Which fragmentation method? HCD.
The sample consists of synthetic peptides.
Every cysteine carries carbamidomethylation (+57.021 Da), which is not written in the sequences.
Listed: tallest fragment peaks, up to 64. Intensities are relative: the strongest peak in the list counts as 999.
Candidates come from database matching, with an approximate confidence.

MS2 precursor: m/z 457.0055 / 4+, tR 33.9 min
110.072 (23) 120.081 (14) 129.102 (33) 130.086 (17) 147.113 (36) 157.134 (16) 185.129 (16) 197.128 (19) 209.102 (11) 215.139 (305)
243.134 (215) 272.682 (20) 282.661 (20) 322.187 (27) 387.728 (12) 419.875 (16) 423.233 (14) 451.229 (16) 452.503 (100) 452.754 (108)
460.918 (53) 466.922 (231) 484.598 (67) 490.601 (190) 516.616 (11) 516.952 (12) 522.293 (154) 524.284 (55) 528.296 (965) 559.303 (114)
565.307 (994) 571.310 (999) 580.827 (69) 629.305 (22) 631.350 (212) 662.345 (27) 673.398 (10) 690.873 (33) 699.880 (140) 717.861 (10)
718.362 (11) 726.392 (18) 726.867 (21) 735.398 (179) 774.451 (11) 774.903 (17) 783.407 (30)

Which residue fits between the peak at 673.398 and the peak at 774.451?
The observed gap, 101.053, agrees with the residue mass of threonine (T), 101.048.

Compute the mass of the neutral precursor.
Taking the proton mass 1.00728 off the m/z and then multiplying by 4 gives 1823.993 Da.

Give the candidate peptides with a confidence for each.
1) IEIAHTLCLTERQIK (prob. 0.99)

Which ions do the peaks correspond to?
y1 (147.113) | y4(2+) (272.682) | y5 (673.398) | y6 (774.451) | y6(2+) (387.728) | y8(2+) (524.284) | y9(2+) (580.827) | y10(2+) (631.350) | y11(2+) (699.880) | y11(3+) (466.922) | y12(2+) (735.398) | y12(3+) (490.601) | y13(3+) (528.296) | y14(3+) (571.310) | b2 (243.134) | b5(2+) (282.661) | b13(2+) (783.407) | y1-18 (129.102) | y1-17 (130.086) | y11-18(2+) (690.873) | y12-18(2+) (726.392) | a2 (215.139) | precursor-18(4+) (452.503) | precursor-17(4+) (452.754) | internal-IA-28 (157.134) | internal-IA (185.129) | internal-AH (209.102) | internal-IAH (322.187) | internal-IAHT (423.233) | internal-EIAH (451.229) | imm. H (110.072)

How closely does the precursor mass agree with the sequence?
Calculation gives m/z 457.0055, hence an error of +0.1 ppm.